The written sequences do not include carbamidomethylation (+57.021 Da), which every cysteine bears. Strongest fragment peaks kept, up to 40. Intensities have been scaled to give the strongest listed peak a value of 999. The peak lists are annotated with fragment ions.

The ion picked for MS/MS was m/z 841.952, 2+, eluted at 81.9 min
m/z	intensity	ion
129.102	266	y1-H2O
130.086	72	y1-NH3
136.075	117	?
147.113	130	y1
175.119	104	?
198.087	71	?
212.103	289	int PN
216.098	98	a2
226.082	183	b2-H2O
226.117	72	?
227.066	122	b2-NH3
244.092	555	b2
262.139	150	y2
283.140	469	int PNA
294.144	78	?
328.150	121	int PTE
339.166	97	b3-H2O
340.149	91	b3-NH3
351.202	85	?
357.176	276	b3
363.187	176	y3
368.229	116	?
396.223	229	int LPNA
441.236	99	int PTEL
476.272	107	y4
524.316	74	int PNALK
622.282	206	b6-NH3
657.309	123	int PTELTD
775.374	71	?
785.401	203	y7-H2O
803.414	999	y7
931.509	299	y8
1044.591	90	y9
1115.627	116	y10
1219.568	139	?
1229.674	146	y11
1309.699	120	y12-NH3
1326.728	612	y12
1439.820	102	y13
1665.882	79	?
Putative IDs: {"QDLPNALKPTELTDK": "99%"}
Modifications: none
Molecular formula: C73H123N19O26
Calculated mass: 1681.8887 Da
Explained intensity: 88%
Backbone bonds with an ion: 11 of 14
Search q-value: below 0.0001
Taxon: Schistosoma mansoni
Precursor neutral mass: 1681.889 Da

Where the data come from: Species sampled: Schistosoma mansoni. Sample details: material: male head; time: adult, 45 days after mouse infection; sex: male. Proteins were subjected to digestion with trypsin.